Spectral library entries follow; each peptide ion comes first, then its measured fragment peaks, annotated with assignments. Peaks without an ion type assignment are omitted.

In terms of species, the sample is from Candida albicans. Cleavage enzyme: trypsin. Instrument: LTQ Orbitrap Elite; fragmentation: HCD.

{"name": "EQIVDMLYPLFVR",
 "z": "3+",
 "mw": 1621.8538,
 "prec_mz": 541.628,
 "mzs": [101.072, 102.056, 104.054, 120.082, 136.077, 158.093, 175.120, 183.150, 185.166, 211.145, 213.161, 215.105, 219.080, 219.150, 233.167, 240.099, 247.076, 247.145, 257.160, 258.110, 261.161, 274.189, 316.202, 328.187, 346.144, 353.183, 358.215, 360.159, 371.197, 421.259, 452.253, 534.344, 567.280, 585.292, 614.370, 631.397, 716.330, 794.464],
 "intensities": [5, 7, 11, 24, 100, 4, 19, 12, 3, 9, 3, 4, 3, 4, 3, 9, 4, 4, 3, 13, 3, 4, 15, 7, 4, 6, 8, 3, 6, 17, 4, 20, 6, 4, 4, 67, 4, 10],
 "ion": ["Imm-Q", "a1", "Imm-M", "Imm-F", "Imm-Y", "y1-17", "y1", "internal PL-28", "internal IV-28", "internal PL", "internal IV", "internal VD", "internal DM-28", "internal FV-28", "internal LF-28", "b2-18", "internal DM", "internal FV", "y2-17", "b2", "internal LF", "y2", "y5^2", "internal IVD", "internal VDM", "b3-18", "internal PLF", "internal DML", "b3", "y3", "b4-18", "y4", "b5-18", "b5", "y5-17", "y5", "b6", "y6"]}
Assignment confidence: 99%

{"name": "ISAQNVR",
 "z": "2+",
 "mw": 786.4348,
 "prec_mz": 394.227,
 "mzs": [101.072, 112.088, 131.082, 141.067, 158.093, 159.077, 173.130, 175.120, 183.114, 186.125, 200.104, 201.125, 214.120, 243.111, 254.151, 257.162, 274.189, 287.138, 314.147, 371.207, 388.233, 401.180, 498.282, 499.266, 516.292, 570.300, 587.330, 656.351, 657.342, 674.362],
 "intensities": [5, 2, 4, 1, 3, 6, 20, 17, 7, 2, 4, 8, 2, 3, 2, 2, 4, 2, 3, 5, 10, 3, 2, 5, 13, 2, 45, 6, 4, 100],
 "ion": ["Imm-Q", "Imm-R-17", "internal SA-28", "internal SA-18", "y1-17", "internal SA", "a2", "y1", "b2-18", "internal NV-28", "internal AQ", "b2", "internal NV", "internal QN", "b3-18", "y2-17", "y2", "internal SAQ", "internal AQN", "y3-17", "y3", "internal SAQN", "y4-18", "y4-17", "y4", "y5-17", "y5", "y6-18", "y6-17", "y6"]}
Assignment confidence: 99%

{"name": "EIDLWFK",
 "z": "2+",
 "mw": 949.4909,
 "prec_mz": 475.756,
 "mzs": [102.056, 120.082, 129.103, 130.087, 147.114, 159.092, 201.124, 215.140, 225.124, 229.119, 243.135, 276.172, 294.183, 300.172, 340.152, 415.200, 480.263, 593.353, 639.313, 708.375],
 "intensities": [11, 100, 28, 20, 39, 70, 22, 50, 14, 9, 10, 8, 57, 7, 11, 14, 28, 9, 6, 26],
 "ion": ["a1", "Imm-F", "y1-18", "y1-17", "y1", "Imm-W", "internal ID-28", "a2", "b2-18", "internal ID", "b2", "y2-18", "y2", "internal LW", "b3-18", "internal DLW", "y3", "y4", "b5-18", "y5"]}
Assignment confidence: 99%